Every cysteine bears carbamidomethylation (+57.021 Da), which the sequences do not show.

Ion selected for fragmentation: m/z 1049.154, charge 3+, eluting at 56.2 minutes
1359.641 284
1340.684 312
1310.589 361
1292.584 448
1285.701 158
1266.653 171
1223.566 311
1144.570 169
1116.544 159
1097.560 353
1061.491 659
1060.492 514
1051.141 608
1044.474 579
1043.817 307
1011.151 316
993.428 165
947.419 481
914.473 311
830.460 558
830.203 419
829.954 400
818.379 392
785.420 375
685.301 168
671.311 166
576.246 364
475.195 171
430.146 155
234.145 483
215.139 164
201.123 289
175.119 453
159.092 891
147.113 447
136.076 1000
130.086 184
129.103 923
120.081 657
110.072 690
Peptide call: SSYHTLEEIYSWIDNFVM(ox)EHSDIVSK
Assignment confidence: very likely, 90%
Mods: oxidation on M18; Chemical formula: C141H205N33O47S; Calculated mass: 3144.4386 Da; Bonds covered: 12 of 25; From protein: Carboxypeptidase A5 (CPA5, Q8WXQ8); Protein positions: 137-162; Observed mass: 3144.440 Da
What each peak is:
110.072,imm H
120.081,imm F
129.103,y1-H2O
130.086,y1-NH3
136.076,imm Y
147.113,y1
159.092,imm W
215.139,y4-NH3++
234.145,y2
475.195,b4
576.246,b5
671.311,b6-H2O
785.420,y7
818.379,b7
914.473,y8
947.419,b8
1044.474,y9-NH3
1060.492,b9
1061.491,y9
1223.566,b10
1292.584,b11-H2O
1310.589,b11

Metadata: Origin (species): Homo sapiens. Acquired with HCD fragmentation.